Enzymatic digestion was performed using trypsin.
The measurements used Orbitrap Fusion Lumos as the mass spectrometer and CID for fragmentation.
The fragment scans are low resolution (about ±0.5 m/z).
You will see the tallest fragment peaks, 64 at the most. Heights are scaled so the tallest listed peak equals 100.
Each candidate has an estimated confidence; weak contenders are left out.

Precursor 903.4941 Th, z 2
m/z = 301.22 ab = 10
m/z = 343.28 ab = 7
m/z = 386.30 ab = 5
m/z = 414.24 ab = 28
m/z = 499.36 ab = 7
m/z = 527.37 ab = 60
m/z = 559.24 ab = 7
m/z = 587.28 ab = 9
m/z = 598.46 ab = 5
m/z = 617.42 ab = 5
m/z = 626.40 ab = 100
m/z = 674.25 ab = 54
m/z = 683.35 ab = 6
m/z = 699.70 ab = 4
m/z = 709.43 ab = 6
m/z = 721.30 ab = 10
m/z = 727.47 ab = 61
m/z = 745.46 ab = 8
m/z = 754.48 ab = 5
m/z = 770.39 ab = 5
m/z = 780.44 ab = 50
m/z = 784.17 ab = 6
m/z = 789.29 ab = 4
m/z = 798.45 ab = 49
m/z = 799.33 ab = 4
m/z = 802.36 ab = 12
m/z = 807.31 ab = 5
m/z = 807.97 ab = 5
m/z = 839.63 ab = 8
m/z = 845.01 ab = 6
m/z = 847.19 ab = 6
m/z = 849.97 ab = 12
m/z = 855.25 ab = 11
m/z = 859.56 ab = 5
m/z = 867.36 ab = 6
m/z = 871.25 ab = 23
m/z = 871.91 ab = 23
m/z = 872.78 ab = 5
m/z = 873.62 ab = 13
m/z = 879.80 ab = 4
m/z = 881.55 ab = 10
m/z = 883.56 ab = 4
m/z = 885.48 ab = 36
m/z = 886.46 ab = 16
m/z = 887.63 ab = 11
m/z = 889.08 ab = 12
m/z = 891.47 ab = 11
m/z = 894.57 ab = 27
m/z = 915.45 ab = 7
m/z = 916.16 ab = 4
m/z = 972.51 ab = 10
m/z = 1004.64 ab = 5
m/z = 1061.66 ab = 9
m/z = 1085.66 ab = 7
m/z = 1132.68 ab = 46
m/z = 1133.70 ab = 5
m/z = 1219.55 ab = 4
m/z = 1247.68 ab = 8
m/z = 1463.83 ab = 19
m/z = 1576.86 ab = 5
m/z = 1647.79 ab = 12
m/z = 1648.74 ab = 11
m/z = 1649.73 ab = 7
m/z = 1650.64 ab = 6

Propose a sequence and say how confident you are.
1. (+229.16)-LSEDAGLGISSTASLR: 99%

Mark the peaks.
* 343.28 = b1
* 559.24 = b3
* 617.42 = y6-NH3
* 674.25 = b4
* 721.30 = y7
* 727.47 = b5-H2O
* 745.46 = b5
* 802.36 = b6
* 891.47 = y9
* 894.57 = parent-H2O^2+
* 915.45 = b7
* 972.51 = b8
* 1004.64 = y10
* 1061.66 = y11
* 1085.66 = b9
* 1132.68 = y12
* 1133.70 = y12 iso1
* 1247.68 = y13
* 1463.83 = y15

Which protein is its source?
Pregnancy zone protein (PZP, P20742), residues 778 to 793 (shared; other genes: 1).

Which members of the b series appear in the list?
b1, b3, b4, b5, b6, b7, b8 and b9.

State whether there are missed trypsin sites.
No, none.